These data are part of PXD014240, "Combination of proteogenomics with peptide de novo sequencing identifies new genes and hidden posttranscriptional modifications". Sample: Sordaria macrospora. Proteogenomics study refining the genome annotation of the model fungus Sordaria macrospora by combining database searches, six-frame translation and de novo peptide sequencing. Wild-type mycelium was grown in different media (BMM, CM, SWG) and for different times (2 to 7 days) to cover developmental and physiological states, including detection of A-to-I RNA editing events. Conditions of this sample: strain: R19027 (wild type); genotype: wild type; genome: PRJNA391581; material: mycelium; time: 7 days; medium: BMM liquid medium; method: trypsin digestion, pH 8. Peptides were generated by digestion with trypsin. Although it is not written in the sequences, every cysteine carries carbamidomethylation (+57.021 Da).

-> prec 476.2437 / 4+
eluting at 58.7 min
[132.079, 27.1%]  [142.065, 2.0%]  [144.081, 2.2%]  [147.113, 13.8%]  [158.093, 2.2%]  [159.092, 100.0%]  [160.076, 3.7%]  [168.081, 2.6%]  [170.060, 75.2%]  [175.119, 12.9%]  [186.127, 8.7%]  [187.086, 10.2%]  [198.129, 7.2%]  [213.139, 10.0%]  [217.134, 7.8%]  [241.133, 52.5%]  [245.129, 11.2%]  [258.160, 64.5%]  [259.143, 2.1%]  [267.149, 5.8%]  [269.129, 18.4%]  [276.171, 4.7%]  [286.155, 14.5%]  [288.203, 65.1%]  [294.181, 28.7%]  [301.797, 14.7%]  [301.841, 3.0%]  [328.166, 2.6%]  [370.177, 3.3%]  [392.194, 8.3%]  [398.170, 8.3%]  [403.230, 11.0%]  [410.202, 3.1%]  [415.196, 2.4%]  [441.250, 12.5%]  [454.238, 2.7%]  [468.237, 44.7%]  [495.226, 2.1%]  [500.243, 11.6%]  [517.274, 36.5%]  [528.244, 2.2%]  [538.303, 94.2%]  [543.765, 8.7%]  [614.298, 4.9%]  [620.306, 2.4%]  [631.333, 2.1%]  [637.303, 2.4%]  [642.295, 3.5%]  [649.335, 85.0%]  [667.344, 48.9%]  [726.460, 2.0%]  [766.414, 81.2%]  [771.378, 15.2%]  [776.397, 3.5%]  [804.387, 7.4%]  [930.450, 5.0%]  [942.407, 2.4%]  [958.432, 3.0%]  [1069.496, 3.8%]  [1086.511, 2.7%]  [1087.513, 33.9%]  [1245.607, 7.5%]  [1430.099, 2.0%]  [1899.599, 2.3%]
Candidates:
  KQTFEHVTDWLNDLR (fairly confident, 90%)
Chemical formula: C85H128N24O26; Mass error: +1.3 ppm; Share of listed intensity explained: 24%; Protein: Uncharacterized protein (SMACR_02376, A0A8S8ZSM3); Position in protein: 151-165; Organism: Sordaria macrospora; Order not shown by the fragments: K1-H6, V7-D9, W10-L11
Fragment assignments: imm W (159.092), y2 (288.203), y4 (517.274), b6 (771.378), y1 (175.119), y4-17 (500.243), y3 (403.230), b9^2+ (543.765), b9-17 (1069.496), b9 (1086.511), y1-17 (158.093), y4^2+ (259.143)
Probably mixed in: WVEPFFK [z=2] - y1 (147.113), b2 (286.155), y2 (294.181), b3 (415.196), y3 (441.250), y4 (538.303), y5 (667.344), y6 (766.414)